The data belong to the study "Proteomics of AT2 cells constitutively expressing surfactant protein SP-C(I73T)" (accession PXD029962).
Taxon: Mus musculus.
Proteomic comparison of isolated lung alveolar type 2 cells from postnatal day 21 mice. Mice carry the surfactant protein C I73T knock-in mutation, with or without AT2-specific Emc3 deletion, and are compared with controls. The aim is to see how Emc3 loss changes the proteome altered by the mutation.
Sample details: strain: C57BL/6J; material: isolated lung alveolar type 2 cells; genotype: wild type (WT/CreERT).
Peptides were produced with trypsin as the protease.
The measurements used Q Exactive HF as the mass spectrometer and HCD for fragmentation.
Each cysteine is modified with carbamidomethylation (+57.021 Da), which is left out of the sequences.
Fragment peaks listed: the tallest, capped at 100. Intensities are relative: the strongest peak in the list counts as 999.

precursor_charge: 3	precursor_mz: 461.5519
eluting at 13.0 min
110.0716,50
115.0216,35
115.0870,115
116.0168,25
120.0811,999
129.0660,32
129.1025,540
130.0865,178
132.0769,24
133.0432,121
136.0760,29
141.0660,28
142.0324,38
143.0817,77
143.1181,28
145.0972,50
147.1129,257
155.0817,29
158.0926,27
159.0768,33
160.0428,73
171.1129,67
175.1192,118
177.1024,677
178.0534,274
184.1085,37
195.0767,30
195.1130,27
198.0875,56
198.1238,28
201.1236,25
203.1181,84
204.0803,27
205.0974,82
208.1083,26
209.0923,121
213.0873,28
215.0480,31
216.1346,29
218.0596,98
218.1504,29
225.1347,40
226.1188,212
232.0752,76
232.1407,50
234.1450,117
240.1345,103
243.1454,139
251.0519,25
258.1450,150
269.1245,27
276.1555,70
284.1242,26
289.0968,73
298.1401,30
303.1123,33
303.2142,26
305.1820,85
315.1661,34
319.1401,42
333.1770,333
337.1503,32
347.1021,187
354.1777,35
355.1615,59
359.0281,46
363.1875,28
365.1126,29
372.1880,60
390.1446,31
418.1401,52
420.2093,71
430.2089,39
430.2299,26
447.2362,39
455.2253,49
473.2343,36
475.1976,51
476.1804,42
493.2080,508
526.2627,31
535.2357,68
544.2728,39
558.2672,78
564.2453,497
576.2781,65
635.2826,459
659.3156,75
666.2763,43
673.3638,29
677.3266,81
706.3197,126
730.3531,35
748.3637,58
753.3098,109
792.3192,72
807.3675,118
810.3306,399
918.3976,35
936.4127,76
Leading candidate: GFNKETAAACGEK
Match probability: 99%
Other contenders: none
PTMs: only the fixed ones
Theoretical neutral mass: 1381.6296 Da
Precursor mass error: +3.1 ppm
Precursor neutral mass: 1381.634 Da
Residues whose order the peaks leave open: G1-F2
Interpreted peaks: 115.0870 -> internal-AA-CO | 120.0811 -> Imm-F | 129.1025 -> y(1)-H2O | 130.0865 -> y(1)-NH3 | 133.0432 -> Imm-C(cam) | 143.0817 -> internal-AA | 147.1129 -> y(1) | 177.1024 -> a(2) | 204.0803 -> internal-AC-CO | 205.0974 -> b(2) | 218.0596 -> internal-CG | 232.0752 -> internal-AC | 243.1454 -> internal-NK | 258.1450 -> y(2)-H2O | 276.1555 -> y(2) | 289.0968 -> internal-ACG | 303.1123 -> internal-AAC | 315.1661 -> y(3)-H2O | 319.1401 -> b(3) | 333.1770 -> y(3) | 347.1021 -> internal-CGE | 354.1777 -> internal-NKE-H2O | 372.1880 -> internal-NKE | 418.1401 -> internal-ACGE | 430.2089 -> b(4)-NH3 | 430.2299 -> internal-KETA | 447.2362 -> b(4) | 473.2343 -> internal-NKET | 475.1976 -> y(4)-H2O | 476.1804 -> y(4)-NH3 | 493.2080 -> y(4) | 558.2672 -> b(5)-H2O | 564.2453 -> y(5) | 576.2781 -> b(5) | 635.2826 -> y(6) | 659.3156 -> b(6)-H2O | 677.3266 -> b(6) | 706.3197 -> y(7) | 730.3531 -> b(7)-H2O | 748.3637 -> b(7) | 807.3675 -> y(8) | 918.3976 -> y(9)-H2O | 936.4127 -> y(9)